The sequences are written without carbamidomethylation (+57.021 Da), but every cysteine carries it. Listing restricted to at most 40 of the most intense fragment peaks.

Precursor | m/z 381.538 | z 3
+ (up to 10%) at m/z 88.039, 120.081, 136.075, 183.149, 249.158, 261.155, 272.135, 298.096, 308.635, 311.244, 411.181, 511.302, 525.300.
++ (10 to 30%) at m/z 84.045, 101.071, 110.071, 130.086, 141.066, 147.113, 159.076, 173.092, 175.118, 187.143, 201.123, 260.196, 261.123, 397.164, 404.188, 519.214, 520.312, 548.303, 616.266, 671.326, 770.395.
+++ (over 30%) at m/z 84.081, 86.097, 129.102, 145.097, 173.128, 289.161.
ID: TATVVCHINK
Probability correct: 99%
Chemical formula: C48H83N15O15S
Calculated monoisotopic mass: 1141.5914 Da
Share of listed intensity explained: 50%
Bond coverage: 6 of 9
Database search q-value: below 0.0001
From protein: SLC8A (MEDL_55298, A0A8S3ULF6)
Protein positions: 605-614
Order taken from the database: T1-A2, T3-V4, H7-I8
Fragment matches: imm. K-NH3 = 84.081, imm. L/I = 86.097, imm. H = 110.071, y1-H2O = 129.102, y1-NH3 = 130.086, a2 = 145.097, y1 = 147.113, b2 = 173.092, y2 = 261.155, int(VCH) = 397.164, int(CHI) = 411.181, y4 = 511.302, y5 = 671.326, y6 = 770.395

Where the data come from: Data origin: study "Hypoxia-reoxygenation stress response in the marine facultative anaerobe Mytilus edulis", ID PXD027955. Sample source (organism): Mytilus edulis. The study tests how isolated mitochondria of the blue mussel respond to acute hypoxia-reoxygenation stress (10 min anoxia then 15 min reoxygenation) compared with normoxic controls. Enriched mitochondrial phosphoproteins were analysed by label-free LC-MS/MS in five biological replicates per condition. The sample: material: digestive gland mitochondria; extract: phosphoprotein enrichment; treatment: hypoxia-reoxygenation (10 min anoxia, 15 min reoxygenation). Digested with trypsin. MS instrument: Q Exactive.